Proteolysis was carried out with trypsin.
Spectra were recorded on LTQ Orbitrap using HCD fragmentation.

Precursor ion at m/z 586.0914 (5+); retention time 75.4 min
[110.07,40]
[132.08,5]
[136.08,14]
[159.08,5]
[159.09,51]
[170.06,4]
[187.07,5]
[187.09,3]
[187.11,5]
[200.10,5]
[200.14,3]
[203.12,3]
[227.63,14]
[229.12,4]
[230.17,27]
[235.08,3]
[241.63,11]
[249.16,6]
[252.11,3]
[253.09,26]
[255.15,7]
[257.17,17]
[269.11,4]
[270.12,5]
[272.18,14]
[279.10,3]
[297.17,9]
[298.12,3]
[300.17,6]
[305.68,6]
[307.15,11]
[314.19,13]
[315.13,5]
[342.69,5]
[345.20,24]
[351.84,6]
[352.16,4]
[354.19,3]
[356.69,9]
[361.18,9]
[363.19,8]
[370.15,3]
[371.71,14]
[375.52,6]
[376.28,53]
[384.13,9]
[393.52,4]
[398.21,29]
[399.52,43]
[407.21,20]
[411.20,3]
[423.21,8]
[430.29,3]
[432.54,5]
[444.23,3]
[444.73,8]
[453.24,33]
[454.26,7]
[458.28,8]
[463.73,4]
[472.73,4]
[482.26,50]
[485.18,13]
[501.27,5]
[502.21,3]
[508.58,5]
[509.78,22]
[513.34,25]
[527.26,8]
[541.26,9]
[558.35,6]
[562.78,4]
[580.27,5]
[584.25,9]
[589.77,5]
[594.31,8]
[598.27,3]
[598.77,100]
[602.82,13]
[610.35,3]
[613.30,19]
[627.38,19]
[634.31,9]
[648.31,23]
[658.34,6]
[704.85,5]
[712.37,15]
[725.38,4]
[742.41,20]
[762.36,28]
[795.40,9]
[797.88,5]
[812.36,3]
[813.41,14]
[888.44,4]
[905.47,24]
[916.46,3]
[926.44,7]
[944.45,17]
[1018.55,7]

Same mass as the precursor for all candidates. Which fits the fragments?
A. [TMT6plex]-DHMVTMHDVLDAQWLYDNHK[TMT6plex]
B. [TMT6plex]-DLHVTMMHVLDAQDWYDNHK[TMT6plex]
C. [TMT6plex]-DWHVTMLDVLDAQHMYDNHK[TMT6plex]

Best fit: A

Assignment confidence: very high, 99%
Interpreted peaks: H immonium = 110.07, Y immonium = 136.08, int DA-28 = 159.08, W immonium = 159.09, int DA = 187.07, int AQ = 200.10, int LD = 229.12, whole tag = 230.17, b2^2 = 241.63, int NH = 252.11, int HD = 253.09, y2^2 = 257.17, int HM = 269.11, int WL-28 = 272.18, int YD = 279.10, int WL = 300.17, y3-17^2 = 305.68, b3^2 = 307.15, y3^2 = 314.19, int DAQ = 315.13, b1 = 345.20, int HDV = 352.16, b4^2 = 356.69, b7^3 = 361.18, y4-17^2 = 363.19, int TMH = 370.15, y4^2 = 371.71, y1 = 376.28, int MHD = 384.13, b5-18^2 = 398.21, b8^3 = 399.52, b5^2 = 407.21, b9^3 = 432.54, y5-18^2 = 444.23, y5-17^2 = 444.73, y5^2 = 453.24, a2 = 454.26, b6-18^2 = 463.73, b6^2 = 472.73, b2 = 482.26, int TMHD = 485.18, y6-17^2 = 501.27, b11^3 = 508.58, y6^2 = 509.78, y2 = 513.34, b7^2 = 541.26, b8-18^2 = 589.77, y7-17^2 = 594.31, b8^2 = 598.77, y7^2 = 602.82, y3-17 = 610.35, b3 = 613.30, y3 = 627.38, b9^2 = 648.31, y8-17^2 = 658.34, b10^2 = 704.85, b4 = 712.37, y4-17 = 725.38, y4 = 742.41, b11^2 = 762.36, b5-18 = 795.40, b12^2 = 797.88, b5 = 813.41, y5-17 = 888.44, y5 = 905.47, a6 = 916.46, b6-18 = 926.44, b6 = 944.45, y6 = 1018.55